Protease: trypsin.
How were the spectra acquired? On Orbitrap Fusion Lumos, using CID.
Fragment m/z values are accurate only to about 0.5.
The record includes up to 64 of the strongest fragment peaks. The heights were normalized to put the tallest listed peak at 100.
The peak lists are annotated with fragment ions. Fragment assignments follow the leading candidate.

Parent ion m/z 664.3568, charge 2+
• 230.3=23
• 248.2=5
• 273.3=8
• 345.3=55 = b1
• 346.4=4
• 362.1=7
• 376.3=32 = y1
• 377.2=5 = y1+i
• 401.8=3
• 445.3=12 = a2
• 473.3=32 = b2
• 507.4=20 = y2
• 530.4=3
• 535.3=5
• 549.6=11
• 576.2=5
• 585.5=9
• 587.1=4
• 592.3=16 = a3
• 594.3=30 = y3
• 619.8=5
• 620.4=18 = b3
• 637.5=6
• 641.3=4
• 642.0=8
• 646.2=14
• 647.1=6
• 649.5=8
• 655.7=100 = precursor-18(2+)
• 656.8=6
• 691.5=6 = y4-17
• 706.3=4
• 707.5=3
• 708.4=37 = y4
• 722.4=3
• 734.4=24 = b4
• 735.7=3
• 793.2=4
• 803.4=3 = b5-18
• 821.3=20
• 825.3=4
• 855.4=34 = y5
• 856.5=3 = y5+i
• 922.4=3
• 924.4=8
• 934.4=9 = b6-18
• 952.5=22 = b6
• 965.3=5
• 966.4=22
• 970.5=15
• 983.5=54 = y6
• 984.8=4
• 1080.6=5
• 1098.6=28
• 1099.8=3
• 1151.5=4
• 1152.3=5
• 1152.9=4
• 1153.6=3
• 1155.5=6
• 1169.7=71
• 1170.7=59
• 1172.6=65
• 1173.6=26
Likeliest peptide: [TMT6plex]-DQFNSMK[TMT6plex], 0.99
Theoretical neutral mass: 1326.7008 Da | Matched intensity: 50% | Bonds covered: 6 of 6 | Precursor neutral mass: 1326.699 Da